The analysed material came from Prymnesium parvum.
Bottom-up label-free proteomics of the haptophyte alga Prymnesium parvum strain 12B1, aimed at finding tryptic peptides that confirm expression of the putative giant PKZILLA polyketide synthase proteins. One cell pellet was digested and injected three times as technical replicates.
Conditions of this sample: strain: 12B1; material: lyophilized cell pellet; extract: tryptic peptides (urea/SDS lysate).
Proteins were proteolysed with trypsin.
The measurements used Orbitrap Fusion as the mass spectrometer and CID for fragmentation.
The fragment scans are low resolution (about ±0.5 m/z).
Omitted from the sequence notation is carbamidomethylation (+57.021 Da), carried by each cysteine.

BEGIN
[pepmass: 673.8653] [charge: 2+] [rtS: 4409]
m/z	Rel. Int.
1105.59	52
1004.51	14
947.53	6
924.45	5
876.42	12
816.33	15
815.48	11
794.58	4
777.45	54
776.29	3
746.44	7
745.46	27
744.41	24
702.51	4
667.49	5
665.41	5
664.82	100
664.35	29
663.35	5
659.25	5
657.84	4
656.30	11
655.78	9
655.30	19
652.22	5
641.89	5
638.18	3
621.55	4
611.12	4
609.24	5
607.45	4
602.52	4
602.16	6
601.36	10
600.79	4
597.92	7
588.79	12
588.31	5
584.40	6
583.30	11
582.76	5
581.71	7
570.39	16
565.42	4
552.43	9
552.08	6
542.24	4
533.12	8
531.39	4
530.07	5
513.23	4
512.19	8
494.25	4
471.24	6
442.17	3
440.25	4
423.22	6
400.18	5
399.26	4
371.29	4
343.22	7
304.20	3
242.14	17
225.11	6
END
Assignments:
423.22	y3
609.24	y5
777.45	y7
876.42	y8
947.53	y9
1004.51	y10
1105.59	y11
242.14	b2
343.22	b3
400.18	b4
471.24	b5
570.39	b6
667.49	b7
924.45	b10
663.35	y6-NH3
225.11	b2-NH3
552.43	b6-H2O
664.82	prec-H2O^2+
Putative IDs:
1. LQTGAVPASVFEK (confidence 0.99)
Mods: none; Matched intensity: 49%; Cleavages seen: 8 of 12; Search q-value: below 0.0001; Species: Prymnesium parvum; Precursor neutral mass: 1345.716 Da